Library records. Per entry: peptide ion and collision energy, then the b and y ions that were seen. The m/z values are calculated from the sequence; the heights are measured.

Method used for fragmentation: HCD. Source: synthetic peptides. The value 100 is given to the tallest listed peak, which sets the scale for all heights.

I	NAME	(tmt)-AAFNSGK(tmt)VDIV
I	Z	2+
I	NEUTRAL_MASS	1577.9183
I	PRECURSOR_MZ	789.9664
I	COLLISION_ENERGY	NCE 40
    Peak m/z            I   annotation
     674.885          100         b9++
     301.207           51           b1
     372.244           44           b2
     567.837           26         b7++
     519.313           21           b3
     633.356           20           b4
     231.170           13           y2
     617.371            9         b8++
     720.388            9           b5
     777.409            8           b6
     859.545            8           y6
     946.577            8           y7
     731.427            6        b10++
    1060.620            6           y8
    1278.725            6          y10
    1207.688            3           y9
     802.524            2           y5

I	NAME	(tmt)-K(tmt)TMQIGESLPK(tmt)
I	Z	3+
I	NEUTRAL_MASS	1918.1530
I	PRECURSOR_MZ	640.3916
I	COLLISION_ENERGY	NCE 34
    Peak m/z            I   annotation
     473.328          100           y2
     474.291           49         b4++
     667.381           48         b8++
     623.865           41         b7++
     530.833           23         b5++
     859.509           18           y6
     559.344           16         b6++
     410.262           15         b3++
     723.923           15         b9++
     673.445           14           y4
     376.276           11           y1
     237.168            9         y2++
     586.413            7           y3
     947.575            6           b4
     587.428            5           b1
     344.742            4         b2++
     666.873            4        y10++
     802.487            4           y5
     972.593            4           y7
     294.218            3         b1++
     819.516            3           b3
    1333.755            3           b8
     688.476            2           b2
    1060.659            2           b5
    1117.680            2           b6
    1246.723            2           b7
    1446.839            2           b9
    1100.651            1           y8

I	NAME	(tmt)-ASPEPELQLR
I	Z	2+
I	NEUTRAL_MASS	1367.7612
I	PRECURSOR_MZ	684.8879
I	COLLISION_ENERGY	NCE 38
    Peak m/z            I   annotation
     614.335          100           b4
     388.239           88           b2
     301.207           87           b1
     755.441           82           y6
     175.119           73           y1
     529.346           53           y4
     840.430           52           b6
     981.536           41           y8
    1068.568           27           y9
     953.514           16           b7
    1081.573           12           b8
     288.203           11           y2
     416.262            7           y3
     711.387            3           b5
     884.484            3           y7
     378.224            2         y6++
     485.292            2           b3
     658.388            2           y5

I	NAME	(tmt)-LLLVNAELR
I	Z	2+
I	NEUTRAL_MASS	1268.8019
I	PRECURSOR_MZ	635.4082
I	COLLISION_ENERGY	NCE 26
    Peak m/z            I   annotation
     288.203          100           y2
     982.613           47           b7
     343.254           28           b1
     175.119           22           y1
     927.562           18           y8
     456.338           16           b2
     569.422           14           b3
     668.491           11           b4
     814.478           11           y7
     701.394           10           y6
     853.571            5           b6
     417.246            1           y3
     488.283            1           y4

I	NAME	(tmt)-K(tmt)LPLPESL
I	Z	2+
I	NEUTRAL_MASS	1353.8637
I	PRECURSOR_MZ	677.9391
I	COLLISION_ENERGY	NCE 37
    Peak m/z            I   annotation
     455.828          100         b4++
     587.428           36           b1
     568.876           35         b6++
     445.229           32           y4
     700.512           25           b2
     910.649           17           b4
     612.392           10         b7++
     219.134            9           y2
     132.102            5           y1
     504.355            5         b5++
     797.565            5           b3
     655.366            3           y6
     348.177            2           y3
     768.450            2           y7
     558.313            1           y5
    1136.744            1           b6

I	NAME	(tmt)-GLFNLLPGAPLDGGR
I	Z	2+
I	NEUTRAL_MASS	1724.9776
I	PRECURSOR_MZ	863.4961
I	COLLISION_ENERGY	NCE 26
    Peak m/z            I   annotation
     289.162          100           y3
     887.555           77           b6
     839.437           68           y9
     774.471           23           b5
     614.326           12           y6
     400.276           11           b2
     952.521           11          y10
    1437.830           11          b12
     547.344            8           b3
     661.387            8           b4
    1112.667            8           b9
     175.119            5           y1
     404.189            4           y4
    1179.648            4          y12
    1326.716            4          y13
     287.192            3           b1
     685.363            2           y7
     742.384            2           y8
    1041.629            2           b8
    1065.605            2          y11

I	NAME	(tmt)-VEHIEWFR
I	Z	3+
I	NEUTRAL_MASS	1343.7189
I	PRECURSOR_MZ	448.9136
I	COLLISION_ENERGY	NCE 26
    Peak m/z            I   annotation
     637.309          100           y4
     595.340           95           b3
     298.174           71         b3++
     458.281           55           b2
     508.267           46           y3
     750.393           33           y5
     419.237           23         b5++
     354.716           15         b4++
     175.119            7           y1
     375.700            7         y5++
     322.187            6           y2
     444.230            5         y6++
     329.239            4           b1
     512.277            4         b6++
     585.811            2         b7++
     708.424            2           b4
     837.467            2           b5
     508.751            1         y7++

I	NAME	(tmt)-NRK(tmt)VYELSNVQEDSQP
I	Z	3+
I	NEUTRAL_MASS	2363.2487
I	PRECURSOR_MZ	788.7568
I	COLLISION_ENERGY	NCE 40
    Peak m/z            I   annotation
     781.956          100         b9++
     116.071           32           y1
     831.491           22        b10++
     624.877           18         b6++
     724.935           17         b8++
    1017.555           16        b13++
     895.520           12        b11++
     681.419           10         b7++
     960.041            6        b12++
     344.213            2           b1
     500.314            2           b2
    1061.071            2        b14++

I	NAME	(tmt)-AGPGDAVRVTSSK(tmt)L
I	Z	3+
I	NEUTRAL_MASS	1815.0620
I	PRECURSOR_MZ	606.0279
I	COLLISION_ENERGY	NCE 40
    Peak m/z            I   annotation
     595.377          100         y9++
     627.330           97           b5
     698.367           46           b6
     764.472           36           y5
     301.207           34           b1
     358.229           27           b2
     477.272           24         b8++
     663.424           23           y4
     758.438           22        y13++
     863.540           19           y6
     576.392           17           y3
     797.435           15           b7
     489.360           11           y2
     512.303            9           b4
     681.401            9        y11++
     729.927            6        y12++
     510.324            5         y7++
     559.858            3         y8++

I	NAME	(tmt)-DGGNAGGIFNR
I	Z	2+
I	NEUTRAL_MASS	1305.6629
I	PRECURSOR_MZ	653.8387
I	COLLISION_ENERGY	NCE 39
    Peak m/z            I   annotation
     758.363          100           b7
     175.119           74           y1
     962.480           71          y10
     345.197           53           b1
     871.447           43           b8
     573.283           32           b4
     644.320           18           b5
     701.342           18           b6
    1132.558           14          b10
     663.357           13           y6
     289.162           11           y2
     436.230           11           y3
     734.394           11           y7
     459.240            9           b3
    1018.516            8           b9
     402.219            6           b2
     905.459            6           y9
     606.336            5           y5
     848.437            4           y8
     549.314            3           y4

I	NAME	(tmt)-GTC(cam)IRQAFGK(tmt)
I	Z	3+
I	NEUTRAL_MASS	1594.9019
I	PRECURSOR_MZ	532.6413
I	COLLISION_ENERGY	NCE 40
    Peak m/z            I   annotation
     433.297          100           y2
     548.270          100           b3
     580.366           89           y3
     651.403           64           y4
     661.354           44           b4
     409.231           42         b5++
     779.461           33           y5
     376.276           32           y1
     388.239           27           b2
     287.192           15           b1
     473.261            9         b6++
     508.779            9         b7++
     655.366            9         y9++
     817.455            9           b5
     524.827            7         y7++
     604.842            7         y8++
     468.285            6         y6++
     582.313            6         b8++
     290.686            5         y3++
     610.824            5         b9++
    1220.641            4           b9

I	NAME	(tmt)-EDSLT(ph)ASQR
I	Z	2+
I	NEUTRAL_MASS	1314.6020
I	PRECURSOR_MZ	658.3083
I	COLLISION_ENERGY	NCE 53
    Peak m/z            I   annotation
     175.119          100           y1
     474.240           85           b2
     561.272           68           b3
     359.213           23           b1
     674.356           15           b4
     461.247           14           y4
     303.178           10           y2
     390.210            8           y3

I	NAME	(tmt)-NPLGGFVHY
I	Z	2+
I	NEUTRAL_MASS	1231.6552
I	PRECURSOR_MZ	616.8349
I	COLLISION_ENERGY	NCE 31
    Peak m/z            I   annotation
     914.530          100           b7
     815.461           81           b6
     319.140           49           y2
     668.393           24           b5
     526.298           20         b8++
     344.213           14           b1
     554.350            6           b3
     889.457            6           y8
     611.371            5           b4
     418.208            4           y3
     679.320            2           y6
     441.266            1           b2